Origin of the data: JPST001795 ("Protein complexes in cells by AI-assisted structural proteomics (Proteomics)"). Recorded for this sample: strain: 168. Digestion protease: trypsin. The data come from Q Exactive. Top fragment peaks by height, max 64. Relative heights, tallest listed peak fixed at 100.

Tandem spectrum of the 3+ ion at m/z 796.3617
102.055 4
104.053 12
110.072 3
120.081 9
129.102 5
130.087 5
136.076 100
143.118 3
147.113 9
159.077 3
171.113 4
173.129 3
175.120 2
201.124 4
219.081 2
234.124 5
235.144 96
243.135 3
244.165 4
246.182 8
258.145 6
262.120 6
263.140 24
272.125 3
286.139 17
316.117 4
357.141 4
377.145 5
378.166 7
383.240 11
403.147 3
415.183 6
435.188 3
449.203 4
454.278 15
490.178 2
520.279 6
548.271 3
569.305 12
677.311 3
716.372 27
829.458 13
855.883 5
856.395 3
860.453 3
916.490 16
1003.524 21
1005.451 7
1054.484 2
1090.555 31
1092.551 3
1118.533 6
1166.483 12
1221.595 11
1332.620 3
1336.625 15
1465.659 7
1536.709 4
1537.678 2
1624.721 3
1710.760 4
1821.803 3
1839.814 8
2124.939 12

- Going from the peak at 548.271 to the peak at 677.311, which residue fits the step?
  Observed 129.040, residue mass 129.043, matched to glutamate (E).

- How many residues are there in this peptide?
  The peptide has 22 residues.

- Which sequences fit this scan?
  YVN[Deamidated]GLESSAEDMSSSLFDAHVK, 99%

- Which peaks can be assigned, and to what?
  E immonium (102.055) | M immonium (104.053) | H immonium (110.072) | F immonium (120.081) | y1-H2O (129.102) | y1-NH3 (130.087) | Y immonium (136.076) | internal-GL-CO (143.118) | y1 (147.113) | internal-SA (159.077) | internal-GL (171.113) | internal-SL-CO (173.129) | internal-SL (201.124) | internal-MS (219.081) | a2 (235.144) | internal-LE (243.135) | y2 (246.182) | b2 (263.140) | internal-VN[Deamidated]G (272.125) | internal-N[Deamidated]GL (286.139) | b3 (378.166) | y3 (383.240) | internal-SAED (403.147) | internal-N[Deamidated]GLE (415.183) | b4 (435.188) | y4 (454.278) | a5 (520.279) | b5 (548.271) | y5 (569.305) | b6 (677.311) | y6 (716.372) | y7 (829.458) | y16^2+ (855.883) | y8 (916.490) | y9 (1003.524) | y19^2+ (1005.451) | y10 (1090.555) | b11 (1166.483) | y11 (1221.595) | y12 (1336.625) | y13 (1465.659) | y14 (1536.709) | y16 (1710.760) | y17-H2O (1821.803) | y17 (1839.814) | y20 (2124.939)

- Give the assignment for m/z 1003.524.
  At m/z 1003.524 the ion is y9, which denotes the last 9 residues (SSLFDAHVK), charge 1+.

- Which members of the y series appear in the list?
  y1, y2, y3, y4, y5, y6, y7, y8, y9, y10, y11, y12, y13, y14, y16, y17, y19 and y20.